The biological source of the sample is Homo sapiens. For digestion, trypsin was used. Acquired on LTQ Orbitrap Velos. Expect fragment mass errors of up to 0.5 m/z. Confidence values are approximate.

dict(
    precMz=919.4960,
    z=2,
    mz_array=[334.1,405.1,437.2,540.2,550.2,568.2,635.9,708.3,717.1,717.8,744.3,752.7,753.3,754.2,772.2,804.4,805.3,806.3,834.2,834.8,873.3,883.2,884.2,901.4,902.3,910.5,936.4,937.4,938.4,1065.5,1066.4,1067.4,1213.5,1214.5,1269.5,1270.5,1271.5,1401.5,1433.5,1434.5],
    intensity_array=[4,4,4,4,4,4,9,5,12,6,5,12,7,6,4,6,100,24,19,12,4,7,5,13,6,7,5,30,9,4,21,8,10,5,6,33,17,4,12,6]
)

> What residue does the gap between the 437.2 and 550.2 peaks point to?
Taking the difference yields 113.0, in agreement with leucine or isoleucine (L/I), residue mass 113.1.

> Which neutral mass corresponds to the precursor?
(m/z − 1.00728) × 2 = 1836.977 Da.

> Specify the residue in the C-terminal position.
The residue is arginine (R).

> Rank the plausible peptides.
#1 GIYAYGFEK(+4.03)PSAIQQR(+6.02)	confident

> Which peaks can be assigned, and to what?
334.1 (b3), 405.1 (b4), 437.2 (y3), 540.2 (a5), 550.2 (y4), 568.2 (b5), 635.9 (y11++), 708.3 (y6), 717.1 (y12++), 752.7 (y13++), 772.2 (b7), 805.3 (y7), 806.3 (y7 M+1), 834.2 (y14++), 873.3 (a8), 883.2 (b8-H2O), 901.4 (b8), 902.3 (b8 M+1), 910.5 (precursor-H2O++), 937.4 (y8), 938.4 (y8 M+1), 1066.4 (y9), 1067.4 (y9 M+1), 1213.5 (y10), 1214.5 (y10 M+1), 1270.5 (y11), 1401.5 (b13), 1433.5 (y12), 1434.5 (y12 M+1)

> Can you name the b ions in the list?
b3, b4, b5, b7, b8 and b13.

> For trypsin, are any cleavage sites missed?
No missed sites.

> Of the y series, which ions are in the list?
y3, y4, y6, y7, y8, y9, y10, y11, y12, y13 and y14.

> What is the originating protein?
Eukaryotic initiation factor 4A-I (EIF4A1, P60842), residues 46 to 61; the same sequence is also encoded elsewhere (other genes: 2).